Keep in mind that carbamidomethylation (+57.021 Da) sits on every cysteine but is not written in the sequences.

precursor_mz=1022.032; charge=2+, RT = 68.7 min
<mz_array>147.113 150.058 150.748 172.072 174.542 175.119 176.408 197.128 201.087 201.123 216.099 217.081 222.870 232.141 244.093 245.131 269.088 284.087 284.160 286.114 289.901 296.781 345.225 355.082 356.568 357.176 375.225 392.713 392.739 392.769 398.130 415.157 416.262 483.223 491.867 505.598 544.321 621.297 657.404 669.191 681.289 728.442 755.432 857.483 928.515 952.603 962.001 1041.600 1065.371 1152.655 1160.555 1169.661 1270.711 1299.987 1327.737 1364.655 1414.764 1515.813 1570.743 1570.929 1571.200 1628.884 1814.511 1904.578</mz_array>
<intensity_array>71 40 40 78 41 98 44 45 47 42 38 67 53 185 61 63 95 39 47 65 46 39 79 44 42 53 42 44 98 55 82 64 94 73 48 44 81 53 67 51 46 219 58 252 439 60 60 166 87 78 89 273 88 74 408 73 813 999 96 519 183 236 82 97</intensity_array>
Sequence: NGNELTSGTQLAEALQAIGR 99%
Chemical formula: C84H143N27O32 | Calculated monoisotopic mass: 2042.0392 Da | Share of listed intensity explained: 64% | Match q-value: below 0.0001 | Stretches of unproven order: N1-G2
Labelled peaks: {"y(15)": 1515.813, "y(14)": 1414.764, "y(9)": 928.515, "y(13)": 1327.737, "y(11)": 1169.661, "y(8)": 857.483, "y(16)": 1628.884, "y(7)": 728.442, "y(2)": 232.141, "y(10)": 1041.600, "y(1)": 175.119, "b(3)-17": 269.088, "y(4)": 416.262, "y(12)": 1270.711, "b(4)-17": 398.130, "y(5)": 544.321, "y(3)": 345.225, "b(2)": 172.072, "y(6)": 657.404, "b(3)": 286.114, "b(4)": 415.157, "int(NE)": 244.093, "int(NEL)": 357.176, "int(AE)": 201.087, "int(NE-28)": 216.099}

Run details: organism=Schistosoma mansoni. Experimental condition: material: esophageal fragment; time: adult, 45 days after mouse infection. Proteins were cut into peptides with trypsin.